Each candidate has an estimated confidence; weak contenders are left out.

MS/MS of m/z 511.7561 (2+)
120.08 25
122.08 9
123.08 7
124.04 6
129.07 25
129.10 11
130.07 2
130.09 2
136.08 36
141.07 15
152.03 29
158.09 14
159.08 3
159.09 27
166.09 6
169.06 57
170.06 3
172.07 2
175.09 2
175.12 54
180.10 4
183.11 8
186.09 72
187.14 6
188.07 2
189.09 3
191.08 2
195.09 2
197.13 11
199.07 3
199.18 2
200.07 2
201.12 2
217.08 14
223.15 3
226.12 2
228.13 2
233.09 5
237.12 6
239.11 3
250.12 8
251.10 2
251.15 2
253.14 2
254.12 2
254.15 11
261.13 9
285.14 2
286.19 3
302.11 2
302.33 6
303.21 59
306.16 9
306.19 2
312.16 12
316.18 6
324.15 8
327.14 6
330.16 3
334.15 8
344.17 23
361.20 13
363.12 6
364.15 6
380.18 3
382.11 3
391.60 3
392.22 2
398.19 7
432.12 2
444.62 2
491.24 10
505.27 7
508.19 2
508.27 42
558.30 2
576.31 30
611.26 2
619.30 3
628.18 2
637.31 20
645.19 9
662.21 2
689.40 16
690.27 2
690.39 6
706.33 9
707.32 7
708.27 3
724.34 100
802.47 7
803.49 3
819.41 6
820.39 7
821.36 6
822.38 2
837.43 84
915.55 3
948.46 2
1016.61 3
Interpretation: GQLSEFWR
Estimated confidence: 0.99
Competing matches: none
PTMs: none
Formula: C47H67N13O13
Calculated mass: 1021.4981 Da
Matched intensity: 57%
Bonds covered: 6 of 7
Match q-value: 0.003
Source protein: Cathepsin E (Ctse, P70269)
Precursor neutral mass: 1021.498 Da
Annotated peaks:
175.12: y1
361.20: y2
508.27: y3
637.31: y4
724.34: y5
837.43: y6
186.09: b2
344.17: y2-NH3
491.24: y3-NH3
619.30: y4-H2O
706.33: y5-H2O
707.32: y5-NH3
819.41: y6-H2O
820.39: y6-NH3
948.46: y7-NH3
169.06: b2-NH3
158.09: a2
183.11: internal-LS-H2O
189.09: internal-SE-CO
199.07: internal-SE-H2O
201.12: internal-LS
217.08: internal-SE
306.16: internal-FW-CO
312.16: internal-LSE-H2O
330.16: internal-LSE
334.15: internal-FW
364.15: internal-SEF
120.08: imm F
159.09: imm W

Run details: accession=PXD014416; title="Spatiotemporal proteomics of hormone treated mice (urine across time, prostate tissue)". Sample species: Mus musculus. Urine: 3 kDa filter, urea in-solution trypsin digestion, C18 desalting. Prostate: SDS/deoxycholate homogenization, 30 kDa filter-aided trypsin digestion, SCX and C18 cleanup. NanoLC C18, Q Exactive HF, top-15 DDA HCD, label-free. Recorded for this sample: material: urine; treatment: untreated (before hormone pellet); time: 0 weeks. The digestion used trypsin. Note that fragmentation was by HCD.